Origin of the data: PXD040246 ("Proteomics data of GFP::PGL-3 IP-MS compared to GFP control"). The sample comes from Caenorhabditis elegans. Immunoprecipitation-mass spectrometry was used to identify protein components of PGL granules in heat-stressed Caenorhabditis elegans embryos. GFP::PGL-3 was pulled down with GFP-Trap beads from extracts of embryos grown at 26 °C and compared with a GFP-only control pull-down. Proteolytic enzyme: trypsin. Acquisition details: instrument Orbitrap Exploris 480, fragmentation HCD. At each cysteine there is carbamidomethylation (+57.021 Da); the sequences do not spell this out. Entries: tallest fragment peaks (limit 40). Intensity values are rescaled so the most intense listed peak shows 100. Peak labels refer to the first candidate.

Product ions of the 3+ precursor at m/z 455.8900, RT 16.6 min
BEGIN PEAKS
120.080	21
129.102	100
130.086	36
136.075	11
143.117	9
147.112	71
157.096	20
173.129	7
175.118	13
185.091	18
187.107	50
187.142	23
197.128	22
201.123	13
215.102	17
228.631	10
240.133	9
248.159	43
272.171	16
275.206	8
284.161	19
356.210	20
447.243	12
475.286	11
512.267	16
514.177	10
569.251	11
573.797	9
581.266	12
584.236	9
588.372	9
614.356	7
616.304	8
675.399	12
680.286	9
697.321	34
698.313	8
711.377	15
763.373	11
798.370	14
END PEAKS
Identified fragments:
m/z 147.112: y1
m/z 275.206: y2
m/z 475.286: y4
m/z 588.372: y5
m/z 675.399: y6
m/z 129.102: y1-H2O
m/z 130.086: y1-NH3
m/z 201.123: a2
Best match: LDEM(+15.99)DASLAEKK
Conf.: probable
PTMs: oxidation on M4
Chemical formula: C56H96N14O23S
Calculated monoisotopic mass: 1364.6493 Da
Intensity explained: 34%
Cleavages seen: 5 of 11